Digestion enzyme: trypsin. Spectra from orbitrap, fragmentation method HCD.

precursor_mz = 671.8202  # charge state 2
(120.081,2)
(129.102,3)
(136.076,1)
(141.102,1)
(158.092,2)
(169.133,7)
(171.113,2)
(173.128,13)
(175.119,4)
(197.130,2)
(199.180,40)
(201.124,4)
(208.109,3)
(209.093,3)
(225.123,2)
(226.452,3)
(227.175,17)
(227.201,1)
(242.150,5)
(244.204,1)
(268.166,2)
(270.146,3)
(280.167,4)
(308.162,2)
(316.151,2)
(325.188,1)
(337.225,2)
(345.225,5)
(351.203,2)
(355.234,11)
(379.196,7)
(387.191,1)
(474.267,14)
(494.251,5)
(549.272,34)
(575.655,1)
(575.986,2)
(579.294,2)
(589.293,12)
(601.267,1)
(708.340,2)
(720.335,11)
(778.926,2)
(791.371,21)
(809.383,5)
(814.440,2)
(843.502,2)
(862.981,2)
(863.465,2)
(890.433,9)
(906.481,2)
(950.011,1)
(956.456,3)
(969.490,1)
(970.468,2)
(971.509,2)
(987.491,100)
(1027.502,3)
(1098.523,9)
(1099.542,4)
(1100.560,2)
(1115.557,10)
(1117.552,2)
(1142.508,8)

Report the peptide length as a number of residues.
It contains 12 residues.

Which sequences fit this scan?
TVDAFTEMVSSR
Confidence in the match: confident
Not ruled out: -

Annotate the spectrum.
120.081 is Imm-F; 158.092 is y1-NH3; 173.128 is a2; 175.119 is y1; 201.124 is b2; 316.151 is b3; 387.191 is b4; 579.294 is y5; 708.340 is y6; 791.371 is y7-H2O; 809.383 is y7; 956.456 is y8; 1027.502 is y9; 1142.508 is y10
Apparently also in the isolation window: LIQPVAMDEGLR (2+, m/z 671.36): 227.175 is b2; 345.225 is y3; 355.234 is b3; 474.267 is y4; 589.293 is y5; 720.335 is y6; 987.491 is y9; 1115.557 is y10